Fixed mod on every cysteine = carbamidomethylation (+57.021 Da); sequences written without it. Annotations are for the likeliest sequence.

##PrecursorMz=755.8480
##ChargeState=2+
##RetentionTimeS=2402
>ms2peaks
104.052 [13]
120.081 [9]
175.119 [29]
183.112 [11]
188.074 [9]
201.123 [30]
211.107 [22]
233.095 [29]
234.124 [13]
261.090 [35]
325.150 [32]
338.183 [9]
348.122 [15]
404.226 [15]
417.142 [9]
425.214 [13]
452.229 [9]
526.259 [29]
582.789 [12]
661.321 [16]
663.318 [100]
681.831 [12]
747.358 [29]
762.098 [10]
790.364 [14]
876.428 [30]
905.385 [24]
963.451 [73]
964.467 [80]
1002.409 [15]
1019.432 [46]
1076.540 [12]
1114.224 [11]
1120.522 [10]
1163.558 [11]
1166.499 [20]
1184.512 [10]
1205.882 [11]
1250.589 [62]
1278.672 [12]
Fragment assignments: 104.052 = imm. M, 175.119 = y1+, 183.112 = SL-H2O internal, 201.123 = SL internal, 233.095 = a2+, 261.090 = b2+, 338.183 = y2+, 348.122 = b3+, 417.142 = b4-H2O+, 425.214 = y3+, 526.259 = y4+, 663.318 = y5+, 681.831 = y12-NH3++, 876.428 = y7+, 963.451 = y8+, 1076.540 = y9+, 1163.558 = y10+, 1250.589 = y11+
Best hit: MESSLSNVHTSYR
Estimated probability: 0.99
Mods: none
Molecular formula: C62H99N19O23S
Precursor mass error: -4.5 ppm
Explained intensity: 55%
Protein match: Male fertility factor kl5 (kl-5, Q5LJN5)
Residues: 4047-4059
Precursor neutral mass: 1509.681 Da
Order not shown by the fragments: M1-E2, N7-V8

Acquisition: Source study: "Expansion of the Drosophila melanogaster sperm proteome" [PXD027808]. Origin (species): Drosophila melanogaster. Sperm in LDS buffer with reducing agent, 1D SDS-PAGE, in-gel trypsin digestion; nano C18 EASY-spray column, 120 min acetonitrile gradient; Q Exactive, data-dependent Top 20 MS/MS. Recorded for this sample: strain: w1118; material: sperm from seminal vesicles; time: 7 days old; medium: cornmeal medium. Cleaved with trypsin. Spectra from Q Exactive.